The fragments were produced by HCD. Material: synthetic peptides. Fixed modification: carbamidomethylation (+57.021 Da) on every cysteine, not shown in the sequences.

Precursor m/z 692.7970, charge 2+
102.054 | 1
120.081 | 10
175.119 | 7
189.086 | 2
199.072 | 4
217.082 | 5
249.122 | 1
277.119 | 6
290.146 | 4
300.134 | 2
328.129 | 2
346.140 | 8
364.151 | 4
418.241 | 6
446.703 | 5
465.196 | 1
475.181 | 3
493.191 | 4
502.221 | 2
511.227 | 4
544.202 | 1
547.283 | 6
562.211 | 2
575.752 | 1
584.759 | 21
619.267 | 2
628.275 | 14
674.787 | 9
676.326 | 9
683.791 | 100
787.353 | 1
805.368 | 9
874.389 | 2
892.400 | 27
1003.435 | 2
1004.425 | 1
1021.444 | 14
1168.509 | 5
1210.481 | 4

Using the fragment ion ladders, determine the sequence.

The precursor, m/z 692.7970 with charge state 2+, has neutral mass 1383.579 Da.

y series, read from the C-terminus, beginning at water plus a proton (19.018):
y1 175.119: +156.101 = R
y2 290.146: +115.027 = D
y3 418.241: +128.095 = K
y4 547.283: +129.042 = E
y5 676.326: +129.043 = E
y6 805.368: +129.042 = E
y7 892.400: +87.032 = S
y8 1021.444: +129.044 = E
y9 1168.509: +147.065 = F
Whole peptide (MH+) minus the last y ion: 216.08 = a gap, perhaps D + T, or E + S

b series (read from the N-terminus; start 1.007, a proton):
b2 217.082: +216.075 = a gap, perhaps D + T, or E + S
b3 364.151: +147.069 = F
b4 493.191: +129.040 = E
b 1210.481: +717.290 = a gap, not read here
How far from the last b ion to MH+ minus water? 156.10 = R

That gives [gap 216.075]FESEEEKDR; these steps do not settle the rest.

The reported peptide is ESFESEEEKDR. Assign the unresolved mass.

216.075 Da is ES, whose residues add up to 216.075.
Calculated mass 1383.579 Da; observed 1383.579 Da.

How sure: very high, 99%
Matched peaks: 102.054 (a1) | 120.081 (immonium F) | 175.119 (y1) | 189.086 (a2) | 199.072 (b2-H2O) | 217.082 (b2) | 249.122 (int FE-CO) | 277.119 (int FE) | 290.146 (y2) | 346.140 (b3-H2O) | 364.151 (b3) | 418.241 (y3) | 446.703 (y7 2+) | 465.196 (a4) | 475.181 (b4-H2O) | 493.191 (b4) | 502.221 (y8-H2O 2+) | 511.227 (y8 2+) | 547.283 (y4) | 562.211 (b5-H2O) | 575.752 (y9-H2O 2+) | 584.759 (y9 2+) | 619.267 (y10-H2O 2+) | 628.275 (y10 2+) | 676.326 (y5) | 683.791 (precursor-H2O 2+) | 787.353 (y6-H2O) | 805.368 (y6) | 874.389 (y7-H2O) | 892.400 (y7) | 1003.435 (y8-H2O) | 1004.425 (y8-NH3) | 1021.444 (y8) | 1168.509 (y9) | 1210.481 (b10)